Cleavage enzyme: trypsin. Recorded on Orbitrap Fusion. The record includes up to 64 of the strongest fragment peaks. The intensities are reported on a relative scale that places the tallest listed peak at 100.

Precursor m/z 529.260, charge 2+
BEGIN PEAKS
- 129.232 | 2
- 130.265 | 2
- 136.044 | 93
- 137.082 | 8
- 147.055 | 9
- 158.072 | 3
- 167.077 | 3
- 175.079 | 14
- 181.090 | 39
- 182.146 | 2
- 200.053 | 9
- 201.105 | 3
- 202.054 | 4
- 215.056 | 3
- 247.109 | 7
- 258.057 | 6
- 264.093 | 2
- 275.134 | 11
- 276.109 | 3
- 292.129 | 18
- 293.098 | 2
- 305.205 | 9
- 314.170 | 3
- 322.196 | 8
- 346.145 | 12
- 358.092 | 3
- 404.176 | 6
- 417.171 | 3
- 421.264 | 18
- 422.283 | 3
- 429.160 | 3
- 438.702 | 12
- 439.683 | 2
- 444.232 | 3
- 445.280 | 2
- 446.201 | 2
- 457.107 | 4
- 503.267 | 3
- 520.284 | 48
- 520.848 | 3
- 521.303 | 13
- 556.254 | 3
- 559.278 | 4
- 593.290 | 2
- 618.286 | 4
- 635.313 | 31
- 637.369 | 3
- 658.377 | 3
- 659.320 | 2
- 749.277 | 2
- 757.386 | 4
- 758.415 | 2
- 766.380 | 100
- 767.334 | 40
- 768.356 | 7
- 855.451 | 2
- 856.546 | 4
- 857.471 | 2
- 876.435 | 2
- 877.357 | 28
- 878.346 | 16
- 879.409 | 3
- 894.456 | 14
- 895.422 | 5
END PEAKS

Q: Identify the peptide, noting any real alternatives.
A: YQMDVVFR [secure]

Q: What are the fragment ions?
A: y2 = 322.196, y3 = 421.264, y6 = 766.380, y7 = 894.456, b2 = 292.129, y7-H2O = 876.435, internal-DVV = 314.170, internal-MDV = 346.145

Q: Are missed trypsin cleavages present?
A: The peptide contains none.

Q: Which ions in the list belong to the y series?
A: y2, y3, y6 and y7.

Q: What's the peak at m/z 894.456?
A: You are looking at y7 at m/z 894.456, which corresponds to the last 7 residues (QMDVVFR), charge 1+.